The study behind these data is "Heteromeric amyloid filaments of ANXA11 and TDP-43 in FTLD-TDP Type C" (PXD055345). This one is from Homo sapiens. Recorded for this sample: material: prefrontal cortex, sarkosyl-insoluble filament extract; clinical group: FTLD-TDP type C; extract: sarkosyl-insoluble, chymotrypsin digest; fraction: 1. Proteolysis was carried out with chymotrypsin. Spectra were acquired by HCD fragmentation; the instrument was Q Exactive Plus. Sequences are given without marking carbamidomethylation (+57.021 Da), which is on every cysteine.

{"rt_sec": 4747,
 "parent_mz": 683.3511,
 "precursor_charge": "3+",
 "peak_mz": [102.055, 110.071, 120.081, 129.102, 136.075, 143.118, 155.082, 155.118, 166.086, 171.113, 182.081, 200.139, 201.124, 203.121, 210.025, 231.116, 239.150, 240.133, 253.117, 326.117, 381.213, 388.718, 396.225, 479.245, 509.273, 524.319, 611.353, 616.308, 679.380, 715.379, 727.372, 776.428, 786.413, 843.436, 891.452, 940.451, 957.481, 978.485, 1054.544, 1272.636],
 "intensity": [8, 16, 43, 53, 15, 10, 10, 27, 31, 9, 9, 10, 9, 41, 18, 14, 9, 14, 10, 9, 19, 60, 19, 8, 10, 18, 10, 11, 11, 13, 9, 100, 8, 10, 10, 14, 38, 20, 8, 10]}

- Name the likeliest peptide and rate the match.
  VMDAKAVAGNISDPGLQKSF
Conf.: 99%

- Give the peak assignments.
  120.081 [imm. F] | 143.118 [internal AV-CO] | 155.082 [internal PG] | 166.086 [y1] | 171.113 [internal AV] | 200.139 [internal AK] | 201.124 [internal IS] | 203.121 [a2] | 231.116 [b2] | 253.117 [y2] | 381.213 [y3] | 388.718 [y7++] | 396.225 [internal PGLQ] | 479.245 [b10++] | 509.273 [y4] | 524.319 [internal PGLQK] | 611.353 [internal PGLQKS] | 616.308 [b6] | 679.380 [y6] | 715.379 [b7] | 776.428 [y7] | 786.413 [b8] | 843.436 [b9] | 891.452 [y8] | 940.451 [b10-NH3] | 957.481 [b10] | 978.485 [y9] | 1272.636 [b13]

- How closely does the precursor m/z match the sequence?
  The calculated m/z equals 683.3542; accordingly, the error equals -4.6 ppm.

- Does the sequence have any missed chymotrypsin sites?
  No cut occurred after L16, so the count is 1.

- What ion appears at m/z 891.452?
  Peak m/z 891.452 -> y8: the last 8 residues (DPGLQKSF), charge 1+.